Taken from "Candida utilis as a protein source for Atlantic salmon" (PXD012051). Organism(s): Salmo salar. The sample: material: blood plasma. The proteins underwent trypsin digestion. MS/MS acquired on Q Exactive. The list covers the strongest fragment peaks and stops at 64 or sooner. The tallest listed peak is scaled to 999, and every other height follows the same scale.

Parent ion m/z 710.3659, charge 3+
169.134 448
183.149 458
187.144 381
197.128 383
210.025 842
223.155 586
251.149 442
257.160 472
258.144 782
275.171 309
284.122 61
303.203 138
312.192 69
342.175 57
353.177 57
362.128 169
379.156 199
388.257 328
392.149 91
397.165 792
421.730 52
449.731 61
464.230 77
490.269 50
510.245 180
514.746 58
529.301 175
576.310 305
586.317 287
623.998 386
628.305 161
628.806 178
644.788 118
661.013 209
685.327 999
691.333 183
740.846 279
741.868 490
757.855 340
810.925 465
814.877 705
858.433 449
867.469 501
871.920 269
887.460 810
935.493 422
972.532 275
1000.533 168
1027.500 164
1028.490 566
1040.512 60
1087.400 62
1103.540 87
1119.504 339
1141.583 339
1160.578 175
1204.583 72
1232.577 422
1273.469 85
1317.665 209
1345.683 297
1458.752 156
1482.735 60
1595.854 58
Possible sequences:
* MQHIEETFRDINNLLQK: 90%
Calculated monoisotopic mass: 2128.0735 Da
Precursor error: +1.1 ppm
Bonds covered: 7 of 16
Neutral mass: 2128.076 Da
Peak labels: 397.165 b3; 258.144 y2-NH3; 814.877 b13²⁺; 257.160 y2-H2O; 935.493 y15²⁺; 623.998 y15³⁺; 757.855 b12²⁺; 388.257 y3; 275.171 y2; 379.156 b3-H2O; 510.245 b4; 342.175 int INN